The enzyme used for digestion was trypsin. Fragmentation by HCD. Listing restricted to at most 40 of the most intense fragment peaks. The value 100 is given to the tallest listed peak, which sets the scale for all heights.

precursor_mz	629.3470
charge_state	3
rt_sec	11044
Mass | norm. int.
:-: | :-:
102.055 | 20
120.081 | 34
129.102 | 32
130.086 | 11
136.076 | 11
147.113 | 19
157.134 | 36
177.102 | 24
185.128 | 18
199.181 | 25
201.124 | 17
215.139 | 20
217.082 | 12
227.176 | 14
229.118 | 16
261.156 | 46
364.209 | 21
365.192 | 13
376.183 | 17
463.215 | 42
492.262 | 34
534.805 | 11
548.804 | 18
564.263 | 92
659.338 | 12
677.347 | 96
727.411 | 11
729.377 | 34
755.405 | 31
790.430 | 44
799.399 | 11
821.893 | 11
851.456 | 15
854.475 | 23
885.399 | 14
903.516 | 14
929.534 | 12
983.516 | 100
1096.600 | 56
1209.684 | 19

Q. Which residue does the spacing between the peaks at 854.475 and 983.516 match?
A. For a gap of 129.041, the match is glutamate (E), with residue mass 129.043.

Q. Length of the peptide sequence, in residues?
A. Residues: 17.

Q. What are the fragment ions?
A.
102.055	imm E
129.102	y1-H2O
130.086	y1-NH3
147.113	y1
157.134	a2
185.128	b2
199.181	int(LL-CO)
201.124	int(VE-CO)
215.139	int(LT)
227.176	int(LL)
229.118	int(VE)
261.156	y2
376.183	y3
463.215	y4
492.262	b9 2+
548.804	b10 2+
564.263	y5
659.338	y6-H2O
677.347	y6
727.411	a7
755.405	b7
790.430	y7
851.456	y15 2+
854.475	b8
903.516	y8
983.516	b9
1096.600	b10
1209.684	b11

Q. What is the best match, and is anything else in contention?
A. {"ALEDRGIVELLLTSDNK": 0.99}

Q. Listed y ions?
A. y1, y2, y3, y4, y5, y6, y7, y8 and y15.

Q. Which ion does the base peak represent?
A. m/z 983.516 is labelled b9, which refers to the first 9 residues (ALEDRGIVE), charge 1+.

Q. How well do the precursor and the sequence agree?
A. A theoretical m/z of 629.3458 puts the error at +1.9 ppm.